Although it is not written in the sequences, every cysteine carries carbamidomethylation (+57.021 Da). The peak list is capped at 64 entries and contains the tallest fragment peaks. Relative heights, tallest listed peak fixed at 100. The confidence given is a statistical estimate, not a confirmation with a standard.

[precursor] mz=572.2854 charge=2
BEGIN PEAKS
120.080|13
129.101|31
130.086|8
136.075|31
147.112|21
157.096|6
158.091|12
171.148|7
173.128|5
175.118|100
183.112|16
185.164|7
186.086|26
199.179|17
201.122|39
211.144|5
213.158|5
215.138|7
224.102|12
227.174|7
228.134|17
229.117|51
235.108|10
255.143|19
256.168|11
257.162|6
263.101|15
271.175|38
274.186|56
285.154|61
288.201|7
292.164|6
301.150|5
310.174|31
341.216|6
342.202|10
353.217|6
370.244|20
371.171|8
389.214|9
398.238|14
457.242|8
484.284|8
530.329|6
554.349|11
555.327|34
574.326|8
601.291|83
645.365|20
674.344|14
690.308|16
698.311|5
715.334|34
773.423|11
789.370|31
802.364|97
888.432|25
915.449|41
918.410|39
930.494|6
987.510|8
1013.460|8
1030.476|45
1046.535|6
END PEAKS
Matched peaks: 175.118 [y1], 802.364 [y7], 601.291 [y5], 274.186 [y2], 229.117 [b2], 1030.476 [y9], 915.449 [y8], 201.122 [a2], 715.334 [y6], 158.091 [y1-NH3], 342.202 [b3], 389.214 [y3], 257.162 [y2-NH3], 698.311 [y6-NH3], 301.150 [y5++]
Candidates, best first:
#1 IDISNPDDVR: firm, 99%
Monoisotopic mass: 1142.5568 Da | Error: -0.5 ppm | Matched intensity: 44% | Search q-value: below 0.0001 | From protein: INTegrator complex Subunit homolog (ints-8, H2KML7) | Location: 779-788 | Protein's organism: Caenorhabditis elegans | Residues the ladder does not order: P6-D7

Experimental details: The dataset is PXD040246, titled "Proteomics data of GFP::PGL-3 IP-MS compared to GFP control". Species: Caenorhabditis elegans. Sample conditions: material: embryos; treatment: heat stress (26 °C); extract: GFP-Trap immunoprecipitation. Proteolytic enzyme: trypsin. Mass spectrometer Orbitrap Exploris 480, fragmentation HCD.